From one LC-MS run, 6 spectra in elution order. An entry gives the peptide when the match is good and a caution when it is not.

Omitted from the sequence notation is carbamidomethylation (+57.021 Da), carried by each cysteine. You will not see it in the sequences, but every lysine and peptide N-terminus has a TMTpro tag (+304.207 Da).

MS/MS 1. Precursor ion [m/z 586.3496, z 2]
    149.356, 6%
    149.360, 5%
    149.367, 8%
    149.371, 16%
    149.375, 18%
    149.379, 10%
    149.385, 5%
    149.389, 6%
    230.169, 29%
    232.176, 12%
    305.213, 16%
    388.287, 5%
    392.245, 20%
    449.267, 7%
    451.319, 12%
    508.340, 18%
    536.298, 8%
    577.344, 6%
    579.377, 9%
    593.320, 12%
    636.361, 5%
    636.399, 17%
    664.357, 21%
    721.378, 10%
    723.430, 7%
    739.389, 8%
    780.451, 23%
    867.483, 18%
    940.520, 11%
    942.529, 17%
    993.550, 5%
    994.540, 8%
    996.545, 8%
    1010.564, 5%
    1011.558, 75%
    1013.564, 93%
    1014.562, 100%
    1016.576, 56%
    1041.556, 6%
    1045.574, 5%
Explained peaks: y1 +K = 451.32; y3 +GA = 579.38; y4 +G = 636.40; y5 +S = 723.43; b2 +GS = 449.27; b3 +S = 536.30; b4 +G = 593.32; b6 +GA = 721.38; precursor-H2O^2 = 577.34; whole tag = 305.21
Peptide call: GSSGGAK
Estimated confidence: tentative
Lower-ranked matches: GSSGAGK, speculative; SGSGGAK, speculative

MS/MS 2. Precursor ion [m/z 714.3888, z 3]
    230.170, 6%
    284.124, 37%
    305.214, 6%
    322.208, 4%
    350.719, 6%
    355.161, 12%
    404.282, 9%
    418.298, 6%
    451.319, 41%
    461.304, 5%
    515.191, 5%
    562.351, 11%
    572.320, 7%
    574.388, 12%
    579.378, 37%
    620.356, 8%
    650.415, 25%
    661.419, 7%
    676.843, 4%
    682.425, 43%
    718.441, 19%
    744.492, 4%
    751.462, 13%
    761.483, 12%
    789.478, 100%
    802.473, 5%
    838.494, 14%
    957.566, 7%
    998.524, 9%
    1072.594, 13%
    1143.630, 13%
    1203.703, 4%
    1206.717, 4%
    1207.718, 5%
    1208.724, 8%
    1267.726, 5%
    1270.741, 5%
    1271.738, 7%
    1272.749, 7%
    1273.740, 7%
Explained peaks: y1 +K = 451.32; y2 +Q = 579.38; y3 +A = 650.42; y4 +T = 751.46; y5 +S = 838.49; y6 +C = 998.52; y10^2 = 676.84; b1 +V = 404.28; b2 +G = 461.30; b3 +L = 574.39; b4 +S = 661.42; b5 +G = 718.44; b6 +A = 789.48; b8 +PA = 957.57; b9 +D = 1072.59; b10 +A = 1143.63; y2-NH3 = 562.35; a6 = 761.48; int PAD = 284.12; int APAD = 355.16; int PADAC = 515.19; whole tag = 305.21
Peptide call: VGLSGAPADACSTAQK
Estimated confidence: firm
Lower-ranked matches: none
Mods: only the fixed ones | Molecular formula: C78[13C]14H155N21[15N]4O30S

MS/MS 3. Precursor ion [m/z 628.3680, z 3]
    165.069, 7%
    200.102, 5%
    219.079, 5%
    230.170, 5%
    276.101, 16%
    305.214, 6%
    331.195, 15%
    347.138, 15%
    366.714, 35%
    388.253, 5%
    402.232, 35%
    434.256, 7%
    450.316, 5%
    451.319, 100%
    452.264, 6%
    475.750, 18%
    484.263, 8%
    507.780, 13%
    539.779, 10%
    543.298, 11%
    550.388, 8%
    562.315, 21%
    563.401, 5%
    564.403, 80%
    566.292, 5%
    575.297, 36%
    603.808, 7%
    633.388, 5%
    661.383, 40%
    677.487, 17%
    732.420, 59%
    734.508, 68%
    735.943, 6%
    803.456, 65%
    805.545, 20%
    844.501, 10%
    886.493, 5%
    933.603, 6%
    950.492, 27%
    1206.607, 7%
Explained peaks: y1 +K = 451.32; y2 +L = 564.40; y3 +L = 677.49; y4 +G = 734.51; y5 +A = 805.55; y6 +Q = 933.60; b1 +E = 434.26; b2 +Q = 562.32; b3 +V = 661.38; b4 +A = 732.42; b5 +A = 803.46; b6 +M(+15.99) = 950.49; b9 +QAG = 1206.61; b6-CH4SO = 886.49; a3 = 633.39; int QA = 200.10; int AM(+15.99) = 219.08; int M(+15.99)Q = 276.10; int AM(+15.99)Q = 347.14; whole tag = 305.21
Peptide call: EQVAAM(+15.99)QAGLLK
Estimated confidence: firm
Lower-ranked matches: none
Mods: oxidation on M6 | Molecular formula: C70[13C]14H145N17[15N]4O24S

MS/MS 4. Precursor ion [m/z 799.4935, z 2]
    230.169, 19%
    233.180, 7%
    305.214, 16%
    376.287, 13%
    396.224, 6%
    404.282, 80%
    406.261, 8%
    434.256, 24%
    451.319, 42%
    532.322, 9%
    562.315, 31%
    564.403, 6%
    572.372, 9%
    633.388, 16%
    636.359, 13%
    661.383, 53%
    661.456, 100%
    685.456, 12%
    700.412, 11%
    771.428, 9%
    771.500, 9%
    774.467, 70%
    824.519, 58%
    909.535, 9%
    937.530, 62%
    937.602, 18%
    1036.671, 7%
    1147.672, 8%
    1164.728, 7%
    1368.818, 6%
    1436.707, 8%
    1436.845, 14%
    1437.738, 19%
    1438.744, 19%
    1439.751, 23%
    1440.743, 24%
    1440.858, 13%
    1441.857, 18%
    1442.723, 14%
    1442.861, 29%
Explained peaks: y1 +K = 451.32; y2 +L = 564.40; y3 +P = 661.46; y4 +Y = 824.52; y5 +I = 937.60; y6 +V = 1036.67; y7 +Q = 1164.73; b1 +E = 434.26; b2 +Q = 562.32; b3 +V = 661.38; b4 +I = 774.47; b5 +Y = 937.53; b7 +PL = 1147.67; a1 = 406.26; a3 = 633.39; a5 = 909.54; whole tag = 305.21
Peptide call: EQVIYPLK
Estimated confidence: firm
Lower-ranked matches: none
Mods: only the fixed ones | Molecular formula: C63[13C]14H126N12[15N]4O19

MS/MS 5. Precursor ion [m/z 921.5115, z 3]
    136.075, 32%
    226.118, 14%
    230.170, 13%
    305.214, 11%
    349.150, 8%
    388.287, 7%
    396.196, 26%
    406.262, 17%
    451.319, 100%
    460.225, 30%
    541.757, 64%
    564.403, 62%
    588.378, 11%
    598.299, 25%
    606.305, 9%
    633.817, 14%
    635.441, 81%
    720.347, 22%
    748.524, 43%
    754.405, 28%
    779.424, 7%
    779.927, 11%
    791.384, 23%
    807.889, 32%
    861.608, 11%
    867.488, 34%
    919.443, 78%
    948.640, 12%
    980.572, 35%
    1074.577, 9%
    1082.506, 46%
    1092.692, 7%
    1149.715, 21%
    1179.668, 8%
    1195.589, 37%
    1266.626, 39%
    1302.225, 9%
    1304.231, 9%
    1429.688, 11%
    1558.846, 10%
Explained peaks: y1 +K = 451.32; y2 +H = 588.38; y6 = 1074.58; y11^2 = 779.42; b1 +T = 406.26; b4 +SFN = 754.41; b5 +L = 867.49; b6 +L = 980.57; int SFN = 349.15; whole tag = 305.21; y11^2 iso1 = 779.93
Peptide call: TSFNLLPQPSSIVLEEDHK
Estimated confidence: good
Lower-ranked matches: none
Mods: only the fixed ones | Molecular formula: C112[13C]14H202N26[15N]4O38

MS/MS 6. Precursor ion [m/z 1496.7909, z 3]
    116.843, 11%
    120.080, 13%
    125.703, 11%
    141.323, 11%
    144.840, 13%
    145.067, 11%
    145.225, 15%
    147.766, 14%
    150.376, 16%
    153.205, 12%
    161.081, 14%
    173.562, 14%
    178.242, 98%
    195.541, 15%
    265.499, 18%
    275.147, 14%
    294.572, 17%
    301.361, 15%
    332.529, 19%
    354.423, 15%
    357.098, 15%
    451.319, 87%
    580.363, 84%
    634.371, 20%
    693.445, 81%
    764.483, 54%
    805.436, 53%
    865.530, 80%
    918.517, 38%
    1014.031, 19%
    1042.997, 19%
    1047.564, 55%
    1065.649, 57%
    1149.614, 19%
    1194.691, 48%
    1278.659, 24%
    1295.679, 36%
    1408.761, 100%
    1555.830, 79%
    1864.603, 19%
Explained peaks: y1 +K = 451.32; y2 +E = 580.36; y3 +L = 693.45; y4 +A = 764.48; y5 +T = 865.53; y7 +SL = 1065.65; y8 +E = 1194.69; b3 +SLE = 634.37; b5 +GN = 805.44; b6 +L = 918.52; b7 +E = 1047.56; b9 +TF = 1295.68; b10 +L = 1408.76; b11 +F = 1555.83; b9-NH3 = 1278.66; immonium F = 120.08
Peptide call: SLEGNLETFLFPGTENQELVSSLQENLESLTALEK
Estimated confidence: good
Lower-ranked matches: none
Mods: only the fixed ones | Molecular formula: C186[13C]14H321N43[15N]4O68

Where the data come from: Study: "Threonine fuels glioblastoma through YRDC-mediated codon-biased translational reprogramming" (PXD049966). Taxonomy: Homo sapiens. Enzymatic digestion was performed using trypsin. These are HCD spectra acquired on Orbitrap Fusion Lumos.